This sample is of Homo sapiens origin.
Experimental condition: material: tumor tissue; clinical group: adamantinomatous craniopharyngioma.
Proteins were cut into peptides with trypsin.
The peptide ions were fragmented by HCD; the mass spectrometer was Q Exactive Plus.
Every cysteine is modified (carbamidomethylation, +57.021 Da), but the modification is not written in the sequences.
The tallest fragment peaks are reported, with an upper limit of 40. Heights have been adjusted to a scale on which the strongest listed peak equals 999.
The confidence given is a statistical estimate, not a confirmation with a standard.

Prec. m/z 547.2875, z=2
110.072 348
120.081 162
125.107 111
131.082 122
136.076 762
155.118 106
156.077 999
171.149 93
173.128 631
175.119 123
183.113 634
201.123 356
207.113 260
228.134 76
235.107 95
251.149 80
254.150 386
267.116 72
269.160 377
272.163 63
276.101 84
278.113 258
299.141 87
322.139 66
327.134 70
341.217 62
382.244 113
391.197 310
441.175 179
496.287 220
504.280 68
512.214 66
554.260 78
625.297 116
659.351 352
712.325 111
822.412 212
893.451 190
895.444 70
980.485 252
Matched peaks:
110.072 Imm-H
136.076 Imm-Y
156.077 y(1)
173.128 a(2)
183.113 b(2)-H2O
201.123 b(2)
207.113 int(AY-CO)
228.134 int(NL)
235.107 int(AY)
251.149 y(2)-H2O
254.150 b(3)-H2O
269.160 y(2)
272.163 b(3)
278.113 int(YN)
299.141 int(YY-CO)
322.139 int(SAY)
327.134 int(YY)
341.217 int(NLL)
382.244 y(3)
391.197 int(YNL)
441.175 int(YYN)
496.287 y(4)
504.280 int(YNLL)
512.214 int(AYYN)
554.260 int(YYNL)
659.351 y(5)
712.325 b(6)
822.412 y(6)
893.451 y(7)
980.485 y(8)
Peptide matches:
* LSAYYNLLH, very high
Modifications: none
Formula: C52H76N12O14
Calculated mass: 1092.5604 Da
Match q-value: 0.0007
Protein match: Prolactin (PRL, P01236)
Position in protein: 193-201
Precursor neutral mass: 1092.560 Da
Peptide ends: one end was not made by the enzyme